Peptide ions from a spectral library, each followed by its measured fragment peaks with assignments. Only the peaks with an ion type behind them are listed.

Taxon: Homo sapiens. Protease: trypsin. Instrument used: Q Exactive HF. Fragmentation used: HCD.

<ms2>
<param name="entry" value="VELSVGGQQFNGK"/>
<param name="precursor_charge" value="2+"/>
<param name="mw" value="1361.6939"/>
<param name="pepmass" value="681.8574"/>
<mzs>101.071 102.055 120.081 129.103 130.087 147.113 201.124 204.135 229.118 318.178 342.206 411.224 465.247 778.383 818.380 835.406 934.475 1021.509 1134.588</mzs>
<intensities>224 139 329 645 132 255 626 129 1000 144 111 193 156 156 115 790 308 367 177</intensities>
<ann>"imm. Q" "imm. E" "imm. F" "y1-H2O" "y1-NH3" "y1" "a2" "y2" "b2" "y3" "b3" "b4-H2O" "y4" "y7" "y8-NH3" "y8" "y9" "y10" "y11"</ann>
</ms2>
Reliability: very high

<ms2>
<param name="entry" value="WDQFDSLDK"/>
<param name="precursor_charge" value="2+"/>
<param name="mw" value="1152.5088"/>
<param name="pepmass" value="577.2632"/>
<mzs>84.045 84.081 86.097 101.071 120.081 129.102 130.086 147.113 159.092 262.140 302.115 375.225 462.256 724.352 835.380 852.408 967.435</mzs>
<intensities>251 335 833 256 476 519 189 406 1000 278 115 85 324 313 246 227 469</intensities>
<ann>"imm. Q-NH3" "imm. K-NH3" "imm. L/I" "imm. Q" "imm. F" "y1-H2O" "y1-NH3" "y1" "imm. W" "y2" "b2" "y3" "y4" "y6" "y7-NH3" "y7" "y8"</ann>
</ms2>
Reliability: very high

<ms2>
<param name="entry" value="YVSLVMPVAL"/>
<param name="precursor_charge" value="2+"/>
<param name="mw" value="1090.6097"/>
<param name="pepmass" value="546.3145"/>
<mzs>86.097 104.053 132.102 136.076 143.118 169.134 171.113 197.128 201.124 203.140 235.144 263.140 268.166 300.193 328.169 332.161 350.172 399.262 445.246 463.258 530.304 562.327 693.365</mzs>
<intensities>1000 51 368 162 131 104 55 117 53 232 181 75 68 80 58 43 45 121 74 50 58 75 76</intensities>
<ann>"imm. L/I" "imm. M" "y1" "imm. Y" "VA-CO internal" "PV-CO internal" "VA internal" "PV internal" "SL internal" "y2" "a2" "b2" "PVA internal" "VSL internal" "VMP internal" "b3-H2O" "b3" "y4" "b4-H2O" "b4" "y5" "b5" "b6"</ann>
</ms2>
Reliability: very high